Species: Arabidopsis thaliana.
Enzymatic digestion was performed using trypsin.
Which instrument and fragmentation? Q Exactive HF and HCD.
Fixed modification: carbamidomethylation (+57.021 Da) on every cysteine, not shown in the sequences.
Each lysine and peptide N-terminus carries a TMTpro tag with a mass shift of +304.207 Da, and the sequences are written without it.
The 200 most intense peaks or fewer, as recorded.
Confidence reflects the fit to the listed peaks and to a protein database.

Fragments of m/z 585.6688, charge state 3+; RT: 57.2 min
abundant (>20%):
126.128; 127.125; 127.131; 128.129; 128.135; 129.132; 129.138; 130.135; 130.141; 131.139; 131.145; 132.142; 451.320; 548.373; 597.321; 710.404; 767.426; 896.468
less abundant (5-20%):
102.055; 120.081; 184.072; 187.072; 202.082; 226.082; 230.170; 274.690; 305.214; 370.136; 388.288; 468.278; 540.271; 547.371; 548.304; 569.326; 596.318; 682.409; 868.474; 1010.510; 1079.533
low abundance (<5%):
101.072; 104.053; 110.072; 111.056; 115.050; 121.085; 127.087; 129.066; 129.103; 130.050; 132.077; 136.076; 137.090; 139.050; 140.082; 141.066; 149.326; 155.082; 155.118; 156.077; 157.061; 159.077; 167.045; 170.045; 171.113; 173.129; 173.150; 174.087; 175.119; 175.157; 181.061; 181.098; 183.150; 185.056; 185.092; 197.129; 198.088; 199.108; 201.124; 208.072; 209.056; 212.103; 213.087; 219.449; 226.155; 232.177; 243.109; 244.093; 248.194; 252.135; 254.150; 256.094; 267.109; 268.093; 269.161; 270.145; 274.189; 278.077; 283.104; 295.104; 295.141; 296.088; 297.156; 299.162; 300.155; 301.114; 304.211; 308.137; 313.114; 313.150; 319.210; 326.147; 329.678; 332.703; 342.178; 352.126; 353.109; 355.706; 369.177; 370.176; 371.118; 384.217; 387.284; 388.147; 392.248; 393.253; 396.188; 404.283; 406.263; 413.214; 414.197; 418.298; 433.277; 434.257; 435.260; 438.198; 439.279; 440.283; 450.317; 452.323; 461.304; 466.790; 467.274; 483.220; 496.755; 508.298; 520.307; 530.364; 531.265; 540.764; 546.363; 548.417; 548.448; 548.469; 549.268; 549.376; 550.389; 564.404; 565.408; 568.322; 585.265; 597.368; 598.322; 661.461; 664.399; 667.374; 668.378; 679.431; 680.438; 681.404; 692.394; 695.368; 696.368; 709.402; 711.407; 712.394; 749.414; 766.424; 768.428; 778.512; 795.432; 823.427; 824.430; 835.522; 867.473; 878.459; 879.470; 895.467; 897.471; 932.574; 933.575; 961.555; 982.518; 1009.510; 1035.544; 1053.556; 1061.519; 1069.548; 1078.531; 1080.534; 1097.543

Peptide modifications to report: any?
No reportable modification.

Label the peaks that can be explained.
101.07 -> Q immonium, 102.06 -> E immonium, 120.08 -> F immonium, 121.09 -> F immonium iso1, 126.13 -> tag reporter, 127.13 -> tag reporter, 127.13 -> tag reporter, 128.13 -> tag reporter, 128.14 -> tag reporter, 129.13 -> tag reporter, 129.14 -> tag reporter, 130.14 -> tag reporter, 130.14 -> tag reporter, 131.14 -> tag reporter, 131.15 -> tag reporter, 132.14 -> tag reporter, 274.19 -> y(2)-NH3^2, 305.21 -> intact tag, 406.26 -> a(1), 434.26 -> b(1), 435.26 -> b(1) iso1, 451.32 -> y(1), 452.32 -> y(1) iso1, 466.79 -> y(6)^2, 520.31 -> a(2), 548.30 -> b(2), 564.40 -> y(2), 565.41 -> y(2) iso1, 667.37 -> a(3), 668.38 -> a(3) iso1, 679.43 -> y(3), 680.44 -> y(3) iso1, 695.37 -> b(3), 696.37 -> b(3) iso1, 795.43 -> a(4), 823.43 -> b(4), 824.43 -> b(4) iso1, 835.52 -> y(5), 932.57 -> y(6), 933.58 -> y(6) iso1

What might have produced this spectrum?
ENFQPGVDIK (0.99)

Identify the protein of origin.
Electron transfer flavoprotein-ubiquinone oxidoreductase, mitochondrial (ETFQO, O22854), residues 256 to 265; the same sequence is also encoded elsewhere (other genes: 2).

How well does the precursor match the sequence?
The m/z calculates to 585.6693, so the error is -0.8 ppm.

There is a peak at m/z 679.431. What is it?
Assignment for m/z 679.431: y(3), i.e. the last 3 residues (DIK), charge 1+.